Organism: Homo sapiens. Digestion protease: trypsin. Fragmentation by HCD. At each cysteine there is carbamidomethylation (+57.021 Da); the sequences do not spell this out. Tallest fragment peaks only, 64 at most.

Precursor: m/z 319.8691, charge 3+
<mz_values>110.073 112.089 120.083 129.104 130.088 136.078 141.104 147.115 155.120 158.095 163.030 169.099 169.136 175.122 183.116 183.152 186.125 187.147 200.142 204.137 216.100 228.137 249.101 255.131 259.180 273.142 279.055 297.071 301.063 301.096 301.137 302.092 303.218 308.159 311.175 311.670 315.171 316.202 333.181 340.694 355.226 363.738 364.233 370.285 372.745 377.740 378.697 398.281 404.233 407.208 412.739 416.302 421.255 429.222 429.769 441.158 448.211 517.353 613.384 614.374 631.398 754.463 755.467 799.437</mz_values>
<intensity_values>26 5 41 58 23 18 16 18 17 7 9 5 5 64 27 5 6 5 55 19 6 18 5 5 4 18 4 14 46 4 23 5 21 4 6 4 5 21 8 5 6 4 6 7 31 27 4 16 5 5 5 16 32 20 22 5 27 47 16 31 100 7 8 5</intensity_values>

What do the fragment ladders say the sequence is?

Precursor neutral mass is 956.585 Da (m/z 319.8691, charge state 3+).

y-ion ladder, read starting at the C-terminus, from H2O plus a proton (19.018):
y1 175.122: +156.104 = R
y2 303.218: +128.096 = K
y3 416.302: +113.084 = L/I
y4 517.353: +101.051 = T
y5 631.398: +114.045 = N
From the last y ion up to MH+: 326.19 = residues left unassigned

Reading, N- to C-terminus: {326.19}NTLKR (unresolved stretches are given as masses). Each L may be isoleucine.

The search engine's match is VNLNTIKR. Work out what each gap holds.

Gap 326.19 -> VNL (326.195)
Its calculated mass is 956.577 Da, and the precursor gives 956.585.

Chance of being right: 99%
Peaks accounted for: 175.122 = y1, 303.218 = y2, 416.302 = y3, 517.353 = y4, 259.180 = y4²⁺, 631.398 = y5, 316.202 = y5²⁺, 372.745 = y6²⁺, 429.769 = y7²⁺, 158.095 = y1-NH3, 200.142 = y3-NH3²⁺, 613.384 = y5-H2O, 614.374 = y5-NH3, 363.738 = y6-H2O²⁺, 364.233 = y6-NH3²⁺, 421.255 = y7-NH3²⁺, 186.125 = a2, 216.100 = int(NT), 228.137 = int(NL), 112.089 = immonium R-NH3